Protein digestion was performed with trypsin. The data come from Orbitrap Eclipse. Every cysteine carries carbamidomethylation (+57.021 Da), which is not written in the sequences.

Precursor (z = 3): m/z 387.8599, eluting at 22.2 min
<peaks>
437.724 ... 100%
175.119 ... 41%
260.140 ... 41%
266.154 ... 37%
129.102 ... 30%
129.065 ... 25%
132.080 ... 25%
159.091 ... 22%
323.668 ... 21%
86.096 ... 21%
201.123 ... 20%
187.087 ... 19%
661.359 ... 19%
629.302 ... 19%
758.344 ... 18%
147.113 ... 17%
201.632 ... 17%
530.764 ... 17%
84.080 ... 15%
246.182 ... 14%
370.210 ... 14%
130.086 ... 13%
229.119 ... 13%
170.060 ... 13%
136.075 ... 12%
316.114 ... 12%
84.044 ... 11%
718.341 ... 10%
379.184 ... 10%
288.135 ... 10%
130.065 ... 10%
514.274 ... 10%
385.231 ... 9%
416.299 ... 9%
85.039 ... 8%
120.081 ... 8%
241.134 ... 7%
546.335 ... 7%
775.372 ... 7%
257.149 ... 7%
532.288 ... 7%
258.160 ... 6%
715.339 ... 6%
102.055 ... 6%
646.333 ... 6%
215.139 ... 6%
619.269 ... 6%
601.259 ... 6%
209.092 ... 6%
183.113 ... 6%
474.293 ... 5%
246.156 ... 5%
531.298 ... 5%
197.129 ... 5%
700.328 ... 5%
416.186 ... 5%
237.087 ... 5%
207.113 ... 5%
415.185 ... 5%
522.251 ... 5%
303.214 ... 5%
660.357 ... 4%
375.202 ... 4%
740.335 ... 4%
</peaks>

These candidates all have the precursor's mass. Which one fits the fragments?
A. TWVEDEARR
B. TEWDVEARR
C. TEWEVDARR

Answer: A (TWVEDEARR).

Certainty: near certain, 99%
Explained peaks:
y1 175.119
y3^2 201.632
y4 531.298
y4^2 266.154
y5 646.333
y5^2 323.668
y6 775.372
y7^2 437.724
y8^2 530.764
b2 288.135
y3-17 385.231
y4-17 514.274
y4-18^2 257.149
y5-17 629.302
y6-17 758.344
y6-18^2 379.184
y8-17^2 522.251
a2 260.140
internal VE-28 201.123
internal VE 229.119
internal DEA 316.114
imm(E-18) 84.044
imm(E) 102.055
imm(W) 159.091